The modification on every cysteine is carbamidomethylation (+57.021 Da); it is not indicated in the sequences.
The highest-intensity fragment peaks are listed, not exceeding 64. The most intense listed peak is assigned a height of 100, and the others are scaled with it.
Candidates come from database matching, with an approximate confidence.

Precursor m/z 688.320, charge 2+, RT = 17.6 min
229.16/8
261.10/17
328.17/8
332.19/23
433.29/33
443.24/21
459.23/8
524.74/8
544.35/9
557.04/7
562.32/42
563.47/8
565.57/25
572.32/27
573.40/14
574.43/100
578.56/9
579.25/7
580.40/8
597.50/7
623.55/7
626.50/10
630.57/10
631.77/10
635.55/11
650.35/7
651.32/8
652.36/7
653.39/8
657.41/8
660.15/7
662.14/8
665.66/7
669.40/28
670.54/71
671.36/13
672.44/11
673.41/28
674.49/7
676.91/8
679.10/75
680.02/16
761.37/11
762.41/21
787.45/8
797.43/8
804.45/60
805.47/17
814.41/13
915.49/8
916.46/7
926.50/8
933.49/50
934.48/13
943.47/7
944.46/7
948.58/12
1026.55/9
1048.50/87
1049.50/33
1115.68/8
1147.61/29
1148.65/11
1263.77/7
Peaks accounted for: -
Assignment: not identified
Measured neutral mass: 1374.625 Da

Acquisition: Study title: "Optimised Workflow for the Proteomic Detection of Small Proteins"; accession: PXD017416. The sample derives from Bacillus subtilis subsp. subtilis str. 168. Experimental condition: strain: 168 trp+; material: cells (intracellular proteins); extract: Lys-C digest; method: LTQ Orbitrap Elite, CID. The peptide ions were fragmented by CID. Expect fragment mass errors of up to 0.5 m/z.